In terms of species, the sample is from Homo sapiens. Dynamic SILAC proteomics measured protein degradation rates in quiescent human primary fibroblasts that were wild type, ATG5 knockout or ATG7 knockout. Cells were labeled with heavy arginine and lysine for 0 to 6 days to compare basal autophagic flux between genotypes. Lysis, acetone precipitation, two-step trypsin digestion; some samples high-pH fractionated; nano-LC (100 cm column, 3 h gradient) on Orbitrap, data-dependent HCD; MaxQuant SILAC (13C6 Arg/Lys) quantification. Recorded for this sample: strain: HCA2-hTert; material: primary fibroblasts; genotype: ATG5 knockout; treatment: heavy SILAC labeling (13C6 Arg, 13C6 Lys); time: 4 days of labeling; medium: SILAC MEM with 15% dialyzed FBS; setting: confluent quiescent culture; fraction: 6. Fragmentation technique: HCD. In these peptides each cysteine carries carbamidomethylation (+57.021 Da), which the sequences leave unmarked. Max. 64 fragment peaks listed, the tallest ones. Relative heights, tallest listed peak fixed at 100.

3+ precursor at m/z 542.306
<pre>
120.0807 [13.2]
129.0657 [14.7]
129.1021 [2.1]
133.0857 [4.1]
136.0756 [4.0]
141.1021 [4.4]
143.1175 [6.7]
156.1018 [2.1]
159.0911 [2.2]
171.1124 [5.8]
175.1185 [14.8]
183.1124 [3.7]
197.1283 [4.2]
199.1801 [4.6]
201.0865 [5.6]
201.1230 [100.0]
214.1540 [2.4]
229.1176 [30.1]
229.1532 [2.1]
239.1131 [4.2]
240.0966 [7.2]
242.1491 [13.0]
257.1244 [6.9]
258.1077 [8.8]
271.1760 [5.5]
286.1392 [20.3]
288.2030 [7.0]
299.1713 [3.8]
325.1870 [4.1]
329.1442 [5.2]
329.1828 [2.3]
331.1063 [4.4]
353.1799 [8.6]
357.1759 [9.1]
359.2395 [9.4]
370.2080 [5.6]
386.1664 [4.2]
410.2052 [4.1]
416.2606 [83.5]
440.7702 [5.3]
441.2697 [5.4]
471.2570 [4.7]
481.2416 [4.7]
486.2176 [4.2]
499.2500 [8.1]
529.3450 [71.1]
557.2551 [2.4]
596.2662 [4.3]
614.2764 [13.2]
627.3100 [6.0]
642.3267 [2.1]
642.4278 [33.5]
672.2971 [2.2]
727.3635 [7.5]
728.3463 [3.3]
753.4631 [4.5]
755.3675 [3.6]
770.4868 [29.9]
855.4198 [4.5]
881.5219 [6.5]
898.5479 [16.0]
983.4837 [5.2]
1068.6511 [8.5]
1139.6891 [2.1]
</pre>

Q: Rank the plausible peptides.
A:
  DLGAEAGLQQLLGALR (0.99)

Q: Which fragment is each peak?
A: internal-GA at 129.07 | internal-LG-CO at 143.12 | internal-LG at 171.11 | y1 at 175.12 | internal-AE at 201.09 | a2 at 201.12 | internal-LQ-CO at 214.15 | b2 at 229.12 | internal-GAE-H2O at 240.10 | internal-LQ at 242.15 | internal-QQ at 257.12 | internal-GAE at 258.11 | y2-NH3 at 271.18 | b3 at 286.14 | y2 at 288.20 | internal-GLQ at 299.17 | internal-GAEA at 329.14 | a4 at 329.18 | b4 at 357.18 | y3 at 359.24 | internal-LQQ at 370.21 | y4 at 416.26 | b5 at 486.22 | y5 at 529.35 | b6 at 557.26 | b7-H2O at 596.27 | b7 at 614.28 | y6 at 642.43 | b8 at 727.36 | y7-NH3 at 753.46 | y7 at 770.49 | b9 at 855.42 | y8-NH3 at 881.52 | y8 at 898.55 | b10 at 983.48 | y10 at 1068.65 | y11 at 1139.69

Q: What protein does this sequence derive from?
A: Sepiapterin reductase (SPR, P35270), residues 69 to 84.

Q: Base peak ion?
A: That peak, m/z 201.1230, is a2: the first 2 residues (DL), charge 1+, minus CO.